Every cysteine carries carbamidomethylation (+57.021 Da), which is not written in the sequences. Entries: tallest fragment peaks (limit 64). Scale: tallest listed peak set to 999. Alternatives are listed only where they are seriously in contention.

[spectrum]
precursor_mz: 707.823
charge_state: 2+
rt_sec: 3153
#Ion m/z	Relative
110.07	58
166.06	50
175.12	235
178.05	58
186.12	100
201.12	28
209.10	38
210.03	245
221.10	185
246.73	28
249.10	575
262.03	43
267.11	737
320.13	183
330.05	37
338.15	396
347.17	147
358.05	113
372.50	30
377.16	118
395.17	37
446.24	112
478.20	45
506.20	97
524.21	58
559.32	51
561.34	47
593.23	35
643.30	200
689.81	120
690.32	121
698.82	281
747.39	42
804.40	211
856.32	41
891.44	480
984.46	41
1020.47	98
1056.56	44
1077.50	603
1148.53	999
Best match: EHAGESGGMIVGDR
Confidence: confident
PTMs: none; Chemical formula: C56H91N19O22S; Intensity explained: 81%; Bond coverage: 11 of 13; Measured neutral mass: 1413.631 Da
Fragment annotation: imm. H 110.07, y1 175.12, int HA 209.10, b2-H2O 249.10, b2 267.11, b3-H2O 320.13, b3 338.15, y3 347.17, b4-H2O 377.16, b4 395.17, y4 446.24, b5-H2O 506.20, b5 524.21, y5 559.32, b6-H2O 593.23, y13^2+ 643.30, p-H2O^2+ 698.82, y7 747.39, y8 804.40, b9 856.32, y9 891.44, y10 1020.47, y11 1077.50, y12 1148.53

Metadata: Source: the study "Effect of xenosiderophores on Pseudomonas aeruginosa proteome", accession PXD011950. Biological source: Pseudomonas aeruginosa PAO1. Recorded for this sample: strain: PAO1; material: cell lysate; medium: iron-starvation medium. For digestion, trypsin was used. Spectrometer: Q Exactive.